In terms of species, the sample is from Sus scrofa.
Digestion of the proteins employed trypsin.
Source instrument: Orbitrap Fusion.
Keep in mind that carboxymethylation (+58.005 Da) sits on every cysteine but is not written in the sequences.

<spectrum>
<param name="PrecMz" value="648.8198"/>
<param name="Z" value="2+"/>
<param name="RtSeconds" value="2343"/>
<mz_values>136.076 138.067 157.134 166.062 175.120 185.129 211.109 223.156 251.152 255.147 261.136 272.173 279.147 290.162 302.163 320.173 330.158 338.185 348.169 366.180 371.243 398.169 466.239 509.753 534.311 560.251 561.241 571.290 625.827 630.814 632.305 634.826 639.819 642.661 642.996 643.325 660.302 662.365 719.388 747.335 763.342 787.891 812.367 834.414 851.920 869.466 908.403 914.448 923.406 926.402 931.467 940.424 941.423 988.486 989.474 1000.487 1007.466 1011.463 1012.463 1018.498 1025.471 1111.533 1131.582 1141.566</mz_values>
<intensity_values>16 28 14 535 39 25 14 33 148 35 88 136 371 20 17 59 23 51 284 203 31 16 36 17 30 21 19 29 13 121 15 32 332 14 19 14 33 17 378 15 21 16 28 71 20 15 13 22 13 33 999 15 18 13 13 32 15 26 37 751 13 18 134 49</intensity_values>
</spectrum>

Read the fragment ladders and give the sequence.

With a charge of 2+, the precursor at m/z 648.8198 amounts to 1295.625 Da as a neutral molecule.

The y-ion series, read from the C-terminus, with a start of 19.018 (water plus a proton):
y1 175.120: +156.102 = R
y2 272.173: +97.053 = P
y3 371.243: +99.070 = V
y4 534.311: +163.068 = Y
y5 662.365: +128.054 = Q
y6 719.388: +57.023 = G
y7 834.414: +115.026 = D
y8 931.467: +97.053 = P
y9 1018.498: +87.031 = S
y10 1131.582: +113.084 = L/I
What remains between the final y ion and the whole peptide (MH+)? 165.05 = H with the terminal +27.99

b ions, from the N-terminus, starting at a proton (1.007):
b1 166.062: +165.055 = H with the terminal +27.99
b2 279.147: +113.085 = L/I
b3 366.180: +87.033 = S
b 763.342: +397.162 = a gap (residues unknown)
b 926.402: +163.060 = Y
b 1025.471: +99.069 = V
From the final b ion to the full peptide (MH+, water subtracted): 253.15 = possibly P + R

Spectrum assigned to (fo)-HLSPDGQYVPR (calc. 1295.626 Da). The mass differences alone cannot distinguish L from I.

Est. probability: 85%
Annotated peaks: 931.467 is y8, 1018.498 is y9, 166.062 is b1, 719.388 is y6, 279.147 is b2, 639.819 is precursor-H2O^2+, 348.169 is b3-H2O, 366.180 is b3, 251.152 is a2, 272.173 is y2, 1131.582 is y10, 261.136 is b2-H2O, 834.414 is y7, 338.185 is a3, 175.120 is y1, 466.239 is y8^2+, 255.147 is y2-NH3, 660.302 is int. PDGQYV, 926.402 is b8, 1000.487 is y9-H2O, 371.243 is y3, 534.311 is y4, 138.067 is a1, 914.448 is y8-NH3, 763.342 is b7, 560.251 is b5-H2O, 662.365 is y5, 509.753 is y9^2+, 136.076 is immonium Y, 398.169 is int. PDGQ, 1007.466 is b9-H2O, 1025.471 is b9